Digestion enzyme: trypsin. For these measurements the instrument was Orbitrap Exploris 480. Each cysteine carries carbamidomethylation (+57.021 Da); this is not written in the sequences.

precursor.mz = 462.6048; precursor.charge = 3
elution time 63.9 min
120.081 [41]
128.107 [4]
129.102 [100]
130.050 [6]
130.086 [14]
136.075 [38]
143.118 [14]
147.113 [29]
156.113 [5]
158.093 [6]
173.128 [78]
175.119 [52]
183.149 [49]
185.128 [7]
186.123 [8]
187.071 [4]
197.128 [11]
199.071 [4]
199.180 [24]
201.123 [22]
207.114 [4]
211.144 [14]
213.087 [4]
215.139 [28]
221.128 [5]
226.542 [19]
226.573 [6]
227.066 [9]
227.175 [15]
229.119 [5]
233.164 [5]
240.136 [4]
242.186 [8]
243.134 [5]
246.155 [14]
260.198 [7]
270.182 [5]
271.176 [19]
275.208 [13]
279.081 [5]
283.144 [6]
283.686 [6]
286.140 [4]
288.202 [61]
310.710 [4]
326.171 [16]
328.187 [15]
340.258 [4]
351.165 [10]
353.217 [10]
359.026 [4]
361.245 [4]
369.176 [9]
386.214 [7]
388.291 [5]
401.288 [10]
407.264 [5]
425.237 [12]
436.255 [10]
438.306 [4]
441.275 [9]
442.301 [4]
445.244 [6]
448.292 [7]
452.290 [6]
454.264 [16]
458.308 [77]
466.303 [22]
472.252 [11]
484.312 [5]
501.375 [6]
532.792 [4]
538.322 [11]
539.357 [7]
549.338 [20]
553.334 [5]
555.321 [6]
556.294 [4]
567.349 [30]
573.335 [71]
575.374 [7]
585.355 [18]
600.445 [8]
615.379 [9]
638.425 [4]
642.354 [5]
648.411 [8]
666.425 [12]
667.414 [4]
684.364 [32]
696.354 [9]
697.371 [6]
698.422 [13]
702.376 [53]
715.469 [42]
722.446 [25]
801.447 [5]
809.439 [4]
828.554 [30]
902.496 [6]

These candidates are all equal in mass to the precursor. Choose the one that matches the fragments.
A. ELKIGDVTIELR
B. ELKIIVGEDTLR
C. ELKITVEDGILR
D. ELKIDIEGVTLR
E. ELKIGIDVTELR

Choose C, ELKITVEDGILR. b and y ions that find a matching peak: 6 for A, 5 for B, 11 for C, 5 for D and 6 for E.

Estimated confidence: high, 98%
Peak labels:
| m/z | ion |
|---|---|
| 158.09 | y1-NH3 |
| 175.12 | y1 |
| 215.14 | a2 |
| 243.13 | b2 |
| 271.18 | y2-NH3 |
| 286.14 | int(DGI) |
| 288.20 | y2 |
| 353.22 | b3-H2O |
| 401.29 | y3 |
| 442.30 | int(KITV) |
| 458.31 | y4 |
| 466.30 | b4-H2O |
| 484.31 | b4 |
| 555.32 | y5-H2O |
| 567.35 | b5-H2O |
| 573.34 | y5 |
| 585.36 | b5 |
| 666.43 | b6-H2O |
| 684.36 | y6-H2O |
| 702.38 | y6 |
| 801.45 | y7 |
| 902.50 | y8 |